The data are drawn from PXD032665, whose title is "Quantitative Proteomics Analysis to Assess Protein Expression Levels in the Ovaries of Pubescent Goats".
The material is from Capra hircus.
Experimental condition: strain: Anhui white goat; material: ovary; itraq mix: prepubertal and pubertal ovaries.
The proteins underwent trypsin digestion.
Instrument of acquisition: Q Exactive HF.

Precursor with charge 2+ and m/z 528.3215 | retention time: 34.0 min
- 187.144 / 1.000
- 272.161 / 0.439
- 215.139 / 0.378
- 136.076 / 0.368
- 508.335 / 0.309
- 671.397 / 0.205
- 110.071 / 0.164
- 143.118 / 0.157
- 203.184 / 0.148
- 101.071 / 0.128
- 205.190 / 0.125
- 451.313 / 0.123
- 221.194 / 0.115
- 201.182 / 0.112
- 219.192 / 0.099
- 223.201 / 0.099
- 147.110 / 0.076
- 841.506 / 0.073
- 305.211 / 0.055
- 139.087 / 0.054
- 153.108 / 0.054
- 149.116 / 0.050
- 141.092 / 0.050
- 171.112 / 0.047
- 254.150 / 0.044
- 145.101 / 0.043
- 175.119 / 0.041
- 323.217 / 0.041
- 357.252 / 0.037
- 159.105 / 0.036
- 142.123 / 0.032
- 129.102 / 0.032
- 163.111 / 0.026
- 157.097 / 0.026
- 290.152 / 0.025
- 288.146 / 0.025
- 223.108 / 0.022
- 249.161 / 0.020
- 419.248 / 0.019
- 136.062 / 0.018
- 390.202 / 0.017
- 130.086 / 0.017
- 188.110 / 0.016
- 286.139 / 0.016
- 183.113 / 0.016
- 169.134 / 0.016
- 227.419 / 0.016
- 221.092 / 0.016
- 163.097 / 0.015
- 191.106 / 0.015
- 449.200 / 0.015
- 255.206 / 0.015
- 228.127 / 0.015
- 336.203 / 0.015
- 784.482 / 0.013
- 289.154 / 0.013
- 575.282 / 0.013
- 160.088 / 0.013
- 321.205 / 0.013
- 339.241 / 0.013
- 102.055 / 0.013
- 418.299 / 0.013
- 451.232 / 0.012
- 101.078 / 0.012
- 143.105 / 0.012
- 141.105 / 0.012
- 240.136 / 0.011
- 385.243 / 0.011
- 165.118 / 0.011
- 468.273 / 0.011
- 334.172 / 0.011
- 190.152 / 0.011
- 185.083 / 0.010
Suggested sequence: TLGLYGK(itraq8), favoured; TLGIYGK(itraq8), outside chance
The I/L forms fit the peaks equally well.
Neutral mass: 1054.628 Da
Ion assignments under the best match: {"imm. Y": 136.076, "internal LG-CO": 143.118, "internal LG": 171.112, "a2": 187.144, "b2": 215.139, "internal YG": 221.092, "b3-H2O": 254.150, "b3": 272.161, "tag ion": 305.211, "internal GLY": 334.172, "b4": 385.243, "y1": 451.313, "y2": 508.335, "y3": 671.397, "y4": 784.482, "y5": 841.506}